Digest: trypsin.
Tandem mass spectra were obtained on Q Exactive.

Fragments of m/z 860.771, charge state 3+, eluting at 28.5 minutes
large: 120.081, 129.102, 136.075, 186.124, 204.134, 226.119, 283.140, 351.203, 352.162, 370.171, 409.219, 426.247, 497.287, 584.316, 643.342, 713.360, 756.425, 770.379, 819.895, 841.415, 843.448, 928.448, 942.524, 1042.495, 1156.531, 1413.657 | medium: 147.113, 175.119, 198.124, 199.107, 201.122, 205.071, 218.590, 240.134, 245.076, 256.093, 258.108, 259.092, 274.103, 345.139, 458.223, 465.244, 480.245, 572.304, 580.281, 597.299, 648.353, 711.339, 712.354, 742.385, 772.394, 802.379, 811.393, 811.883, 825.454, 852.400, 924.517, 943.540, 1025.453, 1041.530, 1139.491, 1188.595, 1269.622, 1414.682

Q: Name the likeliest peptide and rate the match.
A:
  LGKSDAALSVPQGSLNNSAGESAPGPR: 99%

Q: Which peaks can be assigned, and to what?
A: 175.12 (y1); 186.12 (int(GK)); 198.12 (int(PQ-CO)); 201.12 (int(LS)); 226.12 (int(PQ)); 258.11 (int(DAA)); 283.14 (int(PQG)); 345.14 (int(SDAA)); 370.17 (int(PQGS)); 409.22 (y4-NH3); 426.25 (y4); 497.29 (y5); 572.30 (b6); 584.32 (y6); 597.30 (int(PQGSLN)); 643.34 (b7); 713.36 (y7); 756.43 (b8); 770.38 (y8); 819.90 (y17^2); 825.45 (b9-H2O); 841.42 (y9); 843.45 (b9); 924.52 (b10-H2O); 928.45 (y10); 942.52 (b10); 1042.50 (y11); 1156.53 (y12); 1269.62 (y13); 1413.66 (y15)
Probable second peptide in the scan: ASDEEFGNKYVEFGK (2+, m/z 860.40): 147.11 (y1); 204.13 (y2); 274.10 (b3); 351.20 (y3); 480.25 (y4); 1041.53 (y9)